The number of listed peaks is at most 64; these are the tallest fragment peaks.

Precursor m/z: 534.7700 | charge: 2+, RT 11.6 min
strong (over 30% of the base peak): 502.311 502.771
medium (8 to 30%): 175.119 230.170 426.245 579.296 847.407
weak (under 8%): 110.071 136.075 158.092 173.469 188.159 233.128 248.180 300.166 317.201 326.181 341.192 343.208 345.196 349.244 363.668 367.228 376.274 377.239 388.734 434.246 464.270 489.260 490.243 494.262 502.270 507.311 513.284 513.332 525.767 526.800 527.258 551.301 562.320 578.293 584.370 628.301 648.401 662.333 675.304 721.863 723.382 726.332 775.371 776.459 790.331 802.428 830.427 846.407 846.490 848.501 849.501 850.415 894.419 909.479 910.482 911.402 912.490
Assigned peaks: 175.119 is y1, 343.208 is y3, 490.243 is y4, 377.239 is b1, 464.270 is b2, 579.296 is b3, 726.332 is b4, 894.419 is b6, 158.092 is y1-NH3, 326.181 is y3-NH3, 426.245 is y4-CH4SO, 628.301 is y6-CH4SO, 662.333 is b4-CH4SO, 830.427 is b6-CH4SO, 349.244 is a1, 551.301 is a3, 502.771 is precursor-CH4SO^2, 525.767 is precursor-H2O^2, 230.170 is intact tag
Peptide call: [+229.1629]-FSDM[+15.9949]PAR
Confidence: 95%
PTMs: a TMT 6/10/11-plex tag on the N-terminus and oxidation on M4 | Chemical formula: C43[13C]4H74N11[15N]O14S | Share of listed intensity explained: 57% | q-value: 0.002 | From protein: MEMO1 family protein (CTHT_0048080, G0SAX0) | Protein positions: 122-128 | Order not fixed by the main ion series: P5-A6

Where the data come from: The sample was obtained from Thermochaetoides thermophila. Sample conditions: strain: CGMCC 3.17990; material: mycelium; medium: CCM medium; time: 3 days growth; temperature: 30, 50 and 55 °C mixed in one TMT set; fraction: 4. Proteins were digested with trypsin. Run on Q Exactive Plus, fragmented with HCD.